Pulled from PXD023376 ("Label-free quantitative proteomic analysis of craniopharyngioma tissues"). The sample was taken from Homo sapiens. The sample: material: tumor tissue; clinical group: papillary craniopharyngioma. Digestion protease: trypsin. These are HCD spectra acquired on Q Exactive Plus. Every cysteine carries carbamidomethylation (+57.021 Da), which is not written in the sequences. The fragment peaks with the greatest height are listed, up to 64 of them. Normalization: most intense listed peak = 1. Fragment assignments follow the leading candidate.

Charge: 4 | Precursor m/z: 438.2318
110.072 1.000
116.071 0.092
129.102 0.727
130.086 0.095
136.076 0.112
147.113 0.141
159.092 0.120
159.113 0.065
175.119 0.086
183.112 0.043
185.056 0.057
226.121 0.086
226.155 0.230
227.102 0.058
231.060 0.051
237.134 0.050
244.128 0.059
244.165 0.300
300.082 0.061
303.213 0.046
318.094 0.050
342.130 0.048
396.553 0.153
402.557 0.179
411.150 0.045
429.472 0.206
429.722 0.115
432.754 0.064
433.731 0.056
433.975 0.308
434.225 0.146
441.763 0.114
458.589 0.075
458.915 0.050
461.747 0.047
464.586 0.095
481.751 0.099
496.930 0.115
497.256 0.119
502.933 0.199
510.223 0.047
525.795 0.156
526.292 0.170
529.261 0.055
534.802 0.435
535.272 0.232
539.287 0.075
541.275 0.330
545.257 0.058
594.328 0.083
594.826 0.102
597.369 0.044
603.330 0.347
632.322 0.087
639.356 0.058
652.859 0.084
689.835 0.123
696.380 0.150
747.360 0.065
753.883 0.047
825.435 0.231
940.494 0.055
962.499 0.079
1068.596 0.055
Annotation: y1 +K at 147.113 | y2 +P at 244.165 | y5 +PQK at 597.369 | y7++ +ER at 441.763 | y8 +W at 1068.596 | y8++ at 534.802 | y9++ +H at 603.330 | y9+++ at 402.557 | y10++ +V at 652.859 | y11++ +S at 696.380 | y11+++ at 464.586 | y12+++ +N(deam) at 502.933 | y13+++ +D at 541.275 | b2 +KD at 244.128 | b5 +N(deam)SV at 545.257 | b11++ at 689.835 | b12++ +K at 753.883 | b13+++ +P at 535.272 | y1-H2O at 129.102 | y1-NH3 at 130.086 | y2-H2O at 226.155 | y7-H2O++ at 432.754 | y8-H2O++ at 525.795 | y8-NH3++ at 526.292 | y9-H2O++ at 594.328 | b2-H2O at 226.121 | b2-NH3 at 227.102 | b3-NH3 at 342.130 | p-H2O++++ at 433.731 | p-NH3++++ at 433.975 | int DN(deam) at 231.060 | int VH at 237.134 | int DN(deam)S-H2O at 300.082 | int DN(deam)S at 318.094 | immonium H at 110.072 | immonium W at 159.092 | p-NH3++++ iso1 at 434.225 | y9-H2O++ iso1 at 594.826
Candidates, best first:
#1 KDN(deam)SVHWERPQKPK | confident
Modifications: deamidation on N3; Explained intensity: 74%; Bond coverage: 11 of 13; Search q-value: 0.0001; Taxon: Homo sapiens; Measured neutral mass: 1748.898 Da; Order taken from the database: E8-R9, P10-Q11